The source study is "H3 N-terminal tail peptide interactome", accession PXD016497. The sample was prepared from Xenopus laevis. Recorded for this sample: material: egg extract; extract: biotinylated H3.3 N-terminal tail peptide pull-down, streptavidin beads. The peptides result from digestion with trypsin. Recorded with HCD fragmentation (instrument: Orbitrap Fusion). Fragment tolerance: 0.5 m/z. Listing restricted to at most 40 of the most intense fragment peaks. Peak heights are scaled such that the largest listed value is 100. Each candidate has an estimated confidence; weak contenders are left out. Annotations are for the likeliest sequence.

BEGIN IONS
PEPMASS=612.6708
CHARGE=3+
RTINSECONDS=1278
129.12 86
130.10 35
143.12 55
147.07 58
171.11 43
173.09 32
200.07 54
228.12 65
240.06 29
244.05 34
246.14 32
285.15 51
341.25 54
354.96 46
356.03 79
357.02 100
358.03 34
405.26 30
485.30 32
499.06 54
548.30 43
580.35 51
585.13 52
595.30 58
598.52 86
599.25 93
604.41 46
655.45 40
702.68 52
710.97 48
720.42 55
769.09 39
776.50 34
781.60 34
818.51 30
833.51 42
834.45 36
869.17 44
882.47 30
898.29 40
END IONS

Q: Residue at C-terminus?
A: K = lysine.

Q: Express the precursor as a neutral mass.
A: 1834.991 Da, the result of (m/z minus 1.00728) times 3.

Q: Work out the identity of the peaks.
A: y1 (147.07), y2 (246.14), y13 2+ (776.50), y14 2+ (833.51), y15 2+ (869.17), b2 (171.11), b3 (285.15), b8 (898.29), y1-H2O (129.12), a2 (143.12), y11 2+ or b6 (655.45)

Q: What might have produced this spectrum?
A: VANLEQENQSLHKVVK
Confidence in the match: 0.99

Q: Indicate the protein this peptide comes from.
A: Elongation factor 1-delta (eef1d, P29693), residues 62 to 77 (other genes whose proteins hold it: 5).

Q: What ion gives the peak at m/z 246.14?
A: The peak at m/z 246.14 is y2: the last 2 residues (VK), charge 1+.